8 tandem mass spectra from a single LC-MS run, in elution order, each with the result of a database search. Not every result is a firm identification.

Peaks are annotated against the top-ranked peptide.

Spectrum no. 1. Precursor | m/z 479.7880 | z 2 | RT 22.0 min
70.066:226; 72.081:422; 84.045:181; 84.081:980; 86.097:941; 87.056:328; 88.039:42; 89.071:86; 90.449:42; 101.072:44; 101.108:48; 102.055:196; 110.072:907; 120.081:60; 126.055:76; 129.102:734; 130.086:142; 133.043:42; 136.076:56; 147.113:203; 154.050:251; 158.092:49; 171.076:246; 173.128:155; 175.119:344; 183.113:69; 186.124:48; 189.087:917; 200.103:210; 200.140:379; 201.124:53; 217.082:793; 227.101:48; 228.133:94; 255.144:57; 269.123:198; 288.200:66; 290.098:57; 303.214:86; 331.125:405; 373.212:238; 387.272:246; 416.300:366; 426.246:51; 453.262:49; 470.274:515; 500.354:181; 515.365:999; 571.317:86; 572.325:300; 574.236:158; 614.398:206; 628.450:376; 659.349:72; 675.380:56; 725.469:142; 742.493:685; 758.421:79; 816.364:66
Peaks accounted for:
515.365  y4
84.081  K-NH3 immonium
86.097  L/I immonium
189.087  a2
217.082  b2
129.102  y1-H2O
742.493  y6
72.081  V immonium
331.125  b3
200.140  internal NI-CO
628.450  y5
416.300  y3
87.056  N immonium
147.113  y1
102.055  E immonium
84.045  E-H2O immonium
130.086  y1-NH3
725.469  y6-NH3
228.133  internal NI
303.214  y2
101.108  K immonium
Proposed peptides:
  SENIVLRK 99%
Modified residues: none
Calculated monoisotopic mass: 957.5607 Da
Matched intensity: 62%
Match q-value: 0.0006
Observed mass: 957.561 Da

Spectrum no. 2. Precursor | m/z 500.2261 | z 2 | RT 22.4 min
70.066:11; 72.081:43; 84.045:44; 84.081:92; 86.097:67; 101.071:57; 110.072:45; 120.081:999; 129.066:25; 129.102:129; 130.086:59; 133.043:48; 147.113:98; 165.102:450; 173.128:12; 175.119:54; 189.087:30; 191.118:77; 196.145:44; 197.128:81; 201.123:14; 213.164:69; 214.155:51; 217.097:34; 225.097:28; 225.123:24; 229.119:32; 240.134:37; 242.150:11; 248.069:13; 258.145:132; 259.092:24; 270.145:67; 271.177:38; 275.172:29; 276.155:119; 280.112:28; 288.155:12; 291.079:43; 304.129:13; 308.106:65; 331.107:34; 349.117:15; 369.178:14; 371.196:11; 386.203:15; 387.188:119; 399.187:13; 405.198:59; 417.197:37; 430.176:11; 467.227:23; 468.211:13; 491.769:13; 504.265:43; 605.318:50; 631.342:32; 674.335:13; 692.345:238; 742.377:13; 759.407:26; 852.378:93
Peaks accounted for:
120.081  F immonium
692.345  y6
258.145  y2-H2O
129.102  y1-H2O
276.155  y2
387.188  y3-H2O
147.113  y1
852.378  y7
84.081  K-NH3 immonium
270.145  internal STV-H2O
308.106  b2
130.086  y1-NH3
405.198  y3
605.318  y5
133.043  C(cam) immonium
84.045  E-H2O immonium
72.081  V immonium
504.265  y4
417.197  internal STVE
331.107  internal C[+57.0215]ST-H2O
229.119  internal VE
189.087  internal ST
280.112  a2
259.092  internal EE
349.117  internal C[+57.0215]ST
201.123  internal TV
248.069  internal C[+57.0215]S
674.335  y6-H2O
173.128  internal TV-CO
288.155  internal STV
Proposed peptides:
  FC[+57.0215]STVEEK 99%
Modified residues: carbamidomethylation on C2
Calculated monoisotopic mass: 998.4379 Da
Matched intensity: 65%
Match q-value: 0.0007
Observed mass: 998.438 Da

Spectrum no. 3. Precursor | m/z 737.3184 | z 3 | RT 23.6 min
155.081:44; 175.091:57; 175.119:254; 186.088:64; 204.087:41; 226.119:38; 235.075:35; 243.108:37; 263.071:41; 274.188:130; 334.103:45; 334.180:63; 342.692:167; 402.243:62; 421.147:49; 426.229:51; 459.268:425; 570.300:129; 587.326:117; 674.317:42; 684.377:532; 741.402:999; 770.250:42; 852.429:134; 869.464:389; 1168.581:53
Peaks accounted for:
741.402  y7
684.377  y6
459.268  y4
869.464  y8
175.119  y1
342.692  y6^2
852.429  y8-NH3
274.188  y2
570.300  y5-NH3
587.326  y5
186.088  internal GQ
334.180  y6-NH3^2
402.243  y3
175.091  a2
1168.581  y12
155.081  internal GP
770.250  b7
263.071  internal DM[+15.9949]
226.119  internal PQ
243.108  internal GGQ
235.075  internal M[+15.9949]S
Proposed peptides:
  MAM[+15.9949]SADM[+15.9949]AGGSGGGQQGPQGQVR 40%
  M[+15.9949]AMSADM[+15.9949]AGGSGGGQQGPQGQVR 25%
  M[+15.9949]AM[+15.9949]SADMAGGSGGGQQGPQGQVR 25%
Observed mass: 2208.933 Da

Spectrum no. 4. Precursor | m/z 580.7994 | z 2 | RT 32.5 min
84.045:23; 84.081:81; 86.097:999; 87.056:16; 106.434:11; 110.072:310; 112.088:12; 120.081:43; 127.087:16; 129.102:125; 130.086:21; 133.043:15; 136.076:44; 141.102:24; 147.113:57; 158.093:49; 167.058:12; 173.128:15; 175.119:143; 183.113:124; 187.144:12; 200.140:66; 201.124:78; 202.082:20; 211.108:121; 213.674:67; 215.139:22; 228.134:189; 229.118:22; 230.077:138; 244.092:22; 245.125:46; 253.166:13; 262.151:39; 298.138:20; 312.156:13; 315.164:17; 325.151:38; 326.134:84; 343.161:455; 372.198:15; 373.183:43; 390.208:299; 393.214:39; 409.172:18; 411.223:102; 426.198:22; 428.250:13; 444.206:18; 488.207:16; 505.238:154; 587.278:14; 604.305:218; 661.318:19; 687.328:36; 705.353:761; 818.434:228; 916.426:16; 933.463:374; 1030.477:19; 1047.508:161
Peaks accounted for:
86.097  L/I immonium
705.353  y6
343.161  b3
933.463  y8
390.208  y3
818.434  y7
604.305  y5
228.134  b2
1047.508  y9
505.238  y4
175.119  y1
230.077  internal ND
183.113  internal TV-H2O
211.108  b2-NH3
326.134  b3-NH3
201.124  internal TV
200.140  a2
158.093  y1-NH3
245.125  y2-NH3
373.183  y3-NH3
262.151  y2
325.151  b3-H2O
84.045  Q-NH3 immonium
244.092  internal DQ
229.118  internal DI
215.139  internal IT
202.082  internal ND-CO
1030.477  y9-NH3
444.206  internal NDIT
315.164  a3
87.056  N immonium
488.207  y4-NH3
173.128  internal TV-CO
372.198  y3-H2O
587.278  y5-NH3
187.144  internal IT-CO
112.088  R-NH3 immonium
Proposed peptides:
  INDITVDQSR 99%
Modified residues: none
Calculated monoisotopic mass: 1159.5833 Da
Matched intensity: 82%
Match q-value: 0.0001
Observed mass: 1159.584 Da

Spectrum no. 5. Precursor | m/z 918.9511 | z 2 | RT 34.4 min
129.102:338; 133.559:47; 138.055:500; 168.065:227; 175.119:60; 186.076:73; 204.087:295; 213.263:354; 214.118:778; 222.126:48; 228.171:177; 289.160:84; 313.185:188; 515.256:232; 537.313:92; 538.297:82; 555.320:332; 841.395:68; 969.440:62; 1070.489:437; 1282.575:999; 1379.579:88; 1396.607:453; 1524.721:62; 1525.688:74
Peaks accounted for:
1282.575  y11
214.118  b2
1396.607  y12
1070.489  y9
555.320  b5
515.256  y4
313.185  b3
228.171  internal VK
537.313  b5-H2O
1379.579  y12-NH3
289.160  y2
538.297  b5-NH3
841.395  y6
1524.721  y13
969.440  y8
175.119  y1
Proposed peptides:
  VNVKNPDTGAYYPENR 99%
Modified residues: none
Calculated monoisotopic mass: 1835.8802 Da
Matched intensity: 68%
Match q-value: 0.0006
Observed mass: 1835.888 Da

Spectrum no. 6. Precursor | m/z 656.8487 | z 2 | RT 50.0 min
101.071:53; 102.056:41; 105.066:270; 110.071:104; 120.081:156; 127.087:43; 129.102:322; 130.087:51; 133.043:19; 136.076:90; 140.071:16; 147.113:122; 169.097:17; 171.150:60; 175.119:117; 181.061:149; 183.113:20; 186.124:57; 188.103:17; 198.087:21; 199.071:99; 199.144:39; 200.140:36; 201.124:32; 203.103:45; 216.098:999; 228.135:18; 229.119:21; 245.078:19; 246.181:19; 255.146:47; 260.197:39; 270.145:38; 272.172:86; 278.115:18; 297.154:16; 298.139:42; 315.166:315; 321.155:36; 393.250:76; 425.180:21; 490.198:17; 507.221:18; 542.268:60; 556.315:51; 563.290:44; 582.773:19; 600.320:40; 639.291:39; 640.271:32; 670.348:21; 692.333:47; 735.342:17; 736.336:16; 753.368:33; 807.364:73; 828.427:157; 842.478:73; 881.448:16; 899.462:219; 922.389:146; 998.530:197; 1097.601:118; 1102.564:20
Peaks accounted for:
216.098  b2
129.102  y1-H2O
315.166  b3
899.462  y8
998.530  y9
828.427  y7
120.081  F immonium
147.113  y1
1097.601  y10
199.071  b2-NH3
136.076  Y immonium
393.250  y3
171.150  internal VV-CO
101.071  Q immonium
556.315  y4
130.087  y1-NH3
298.139  b3-NH3
199.144  internal VV
200.140  internal QV-CO
425.180  internal NYF
670.348  y5
198.087  b2-H2O
246.181  y2
228.135  internal QV
278.115  internal NY
188.103  a2
881.448  y8-H2O
297.154  b3-H2O
Proposed peptides:
  SQVVAGTNYFVK 99%
Modified residues: none
Calculated monoisotopic mass: 1311.6823 Da
Matched intensity: 64%
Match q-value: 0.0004
Observed mass: 1311.683 Da

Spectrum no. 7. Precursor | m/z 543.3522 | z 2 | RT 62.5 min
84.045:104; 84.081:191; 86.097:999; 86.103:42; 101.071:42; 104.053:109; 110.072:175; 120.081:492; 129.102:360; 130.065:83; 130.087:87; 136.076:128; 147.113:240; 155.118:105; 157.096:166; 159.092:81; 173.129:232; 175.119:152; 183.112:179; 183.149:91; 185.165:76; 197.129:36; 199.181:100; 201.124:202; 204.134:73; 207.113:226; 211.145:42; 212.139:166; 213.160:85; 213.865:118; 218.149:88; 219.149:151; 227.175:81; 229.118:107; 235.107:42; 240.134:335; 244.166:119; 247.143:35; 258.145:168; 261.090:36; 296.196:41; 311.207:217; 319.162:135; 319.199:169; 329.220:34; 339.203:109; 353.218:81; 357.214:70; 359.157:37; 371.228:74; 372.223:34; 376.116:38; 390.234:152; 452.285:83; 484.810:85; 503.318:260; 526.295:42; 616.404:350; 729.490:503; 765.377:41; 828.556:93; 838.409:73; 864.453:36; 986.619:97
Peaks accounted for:
86.097  L/I immonium
729.490  y7
129.102  a2
616.404  y6
240.134  b3-H2O
503.318  y5
147.113  y1
201.124  y2-NH3
84.081  K-NH3 immonium
319.199  y3
258.145  b3
157.096  b2
390.234  y4
339.203  b4-H2O
199.181  internal LL-CO
986.619  y10
828.556  y8
218.149  y2
130.087  y1-NH3
484.810  y10-H2O^2
213.160  internal VL
452.285  b5-H2O
227.175  internal LL
185.165  internal VL-CO
371.228  internal GTVL
357.214  b4
372.223  y4-H2O
329.220  a4
Proposed peptides:
  VGTVLLLATAK 99%
Modified residues: none
Calculated monoisotopic mass: 1084.6856 Da
Matched intensity: 58%
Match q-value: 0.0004
Observed mass: 1084.690 Da

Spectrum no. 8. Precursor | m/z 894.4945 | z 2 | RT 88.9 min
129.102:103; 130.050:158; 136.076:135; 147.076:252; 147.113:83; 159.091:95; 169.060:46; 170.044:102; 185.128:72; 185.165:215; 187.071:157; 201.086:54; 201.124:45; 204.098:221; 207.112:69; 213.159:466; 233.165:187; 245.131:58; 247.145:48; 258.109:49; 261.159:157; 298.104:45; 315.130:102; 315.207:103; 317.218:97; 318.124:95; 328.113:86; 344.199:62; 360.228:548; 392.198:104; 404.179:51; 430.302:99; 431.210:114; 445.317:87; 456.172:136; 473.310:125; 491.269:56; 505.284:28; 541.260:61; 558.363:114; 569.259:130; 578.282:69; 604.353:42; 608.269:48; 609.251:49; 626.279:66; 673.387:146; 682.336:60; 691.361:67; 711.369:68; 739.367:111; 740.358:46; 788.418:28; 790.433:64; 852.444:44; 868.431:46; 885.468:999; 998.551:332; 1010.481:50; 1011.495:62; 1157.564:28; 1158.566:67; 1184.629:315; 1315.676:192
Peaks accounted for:
885.468  y8
360.228  b3
213.159  b2
998.551  y9
1184.629  y10
185.165  a2
1315.676  y11
233.165  internal FI-CO
261.159  internal FI
673.387  y6
456.172  internal PDDQ
569.259  internal PDDQL
473.310  b4
431.210  internal IMW
558.363  y5
392.198  internal FIM
129.102  y1-H2O
430.302  y4
317.218  y3
318.124  internal MW
159.091  W immonium
445.317  a4
328.113  internal PDD
147.113  y1
578.282  internal FIMW
626.279  internal PDDQLG
790.433  b6
245.131  internal IM
491.269  y9-NH3^2
247.145  internal VF
604.353  b5
788.418  y7
Proposed peptides:
  LVFIMWLPDDQLGIK 99%
Modified residues: none
Calculated monoisotopic mass: 1786.9692 Da
Matched intensity: 68%
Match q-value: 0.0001
Observed mass: 1786.974 Da

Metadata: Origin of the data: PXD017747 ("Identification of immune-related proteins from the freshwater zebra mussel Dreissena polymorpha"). The sample is from Dreissena polymorpha. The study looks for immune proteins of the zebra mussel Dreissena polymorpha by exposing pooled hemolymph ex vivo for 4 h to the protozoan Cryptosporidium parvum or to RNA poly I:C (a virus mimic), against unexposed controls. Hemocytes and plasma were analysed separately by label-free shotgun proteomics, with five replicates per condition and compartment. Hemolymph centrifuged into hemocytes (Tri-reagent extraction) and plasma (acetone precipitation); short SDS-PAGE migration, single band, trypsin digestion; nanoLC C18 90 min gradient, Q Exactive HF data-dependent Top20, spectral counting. Enzyme used for proteolysis: trypsin. Acquisition was done on Q Exactive HF.